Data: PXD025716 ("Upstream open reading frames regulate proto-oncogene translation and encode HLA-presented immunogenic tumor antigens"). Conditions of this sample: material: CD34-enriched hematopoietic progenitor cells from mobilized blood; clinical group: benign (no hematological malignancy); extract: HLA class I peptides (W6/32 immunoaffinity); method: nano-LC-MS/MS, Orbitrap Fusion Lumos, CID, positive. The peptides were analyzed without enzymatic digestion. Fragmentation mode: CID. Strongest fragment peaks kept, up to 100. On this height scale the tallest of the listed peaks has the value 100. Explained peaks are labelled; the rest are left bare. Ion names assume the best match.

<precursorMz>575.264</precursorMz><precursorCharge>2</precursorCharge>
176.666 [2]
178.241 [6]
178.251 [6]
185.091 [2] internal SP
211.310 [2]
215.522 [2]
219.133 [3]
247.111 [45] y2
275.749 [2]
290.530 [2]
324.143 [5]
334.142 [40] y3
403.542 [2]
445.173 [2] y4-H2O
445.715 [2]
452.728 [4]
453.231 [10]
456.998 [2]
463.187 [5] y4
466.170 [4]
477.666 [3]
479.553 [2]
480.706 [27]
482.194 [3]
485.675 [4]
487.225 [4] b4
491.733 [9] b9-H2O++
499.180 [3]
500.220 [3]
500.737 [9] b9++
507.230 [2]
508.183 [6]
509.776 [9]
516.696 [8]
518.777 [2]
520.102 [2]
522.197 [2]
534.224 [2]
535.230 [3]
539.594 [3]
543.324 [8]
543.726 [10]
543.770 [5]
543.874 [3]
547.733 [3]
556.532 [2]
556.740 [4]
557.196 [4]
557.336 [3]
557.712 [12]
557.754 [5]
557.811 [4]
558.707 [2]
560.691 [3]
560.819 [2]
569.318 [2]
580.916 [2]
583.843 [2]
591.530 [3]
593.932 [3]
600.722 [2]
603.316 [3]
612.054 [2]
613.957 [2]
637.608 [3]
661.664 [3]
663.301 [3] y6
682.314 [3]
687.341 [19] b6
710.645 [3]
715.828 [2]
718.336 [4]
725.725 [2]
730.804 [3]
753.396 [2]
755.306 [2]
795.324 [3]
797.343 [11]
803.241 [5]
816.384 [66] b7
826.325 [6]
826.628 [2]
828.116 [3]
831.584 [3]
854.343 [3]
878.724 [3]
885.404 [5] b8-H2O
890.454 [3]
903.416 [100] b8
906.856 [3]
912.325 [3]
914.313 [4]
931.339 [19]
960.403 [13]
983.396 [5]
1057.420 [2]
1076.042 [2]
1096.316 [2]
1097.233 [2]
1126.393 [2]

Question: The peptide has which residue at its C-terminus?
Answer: The residue is methionine (M).

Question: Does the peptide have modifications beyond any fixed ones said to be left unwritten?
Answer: No.

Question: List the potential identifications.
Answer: SRNESLESPM (firm, 99%)

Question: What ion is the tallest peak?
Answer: It is b8 at m/z 903.416: the first 8 residues (SRNESLES), charge 1+.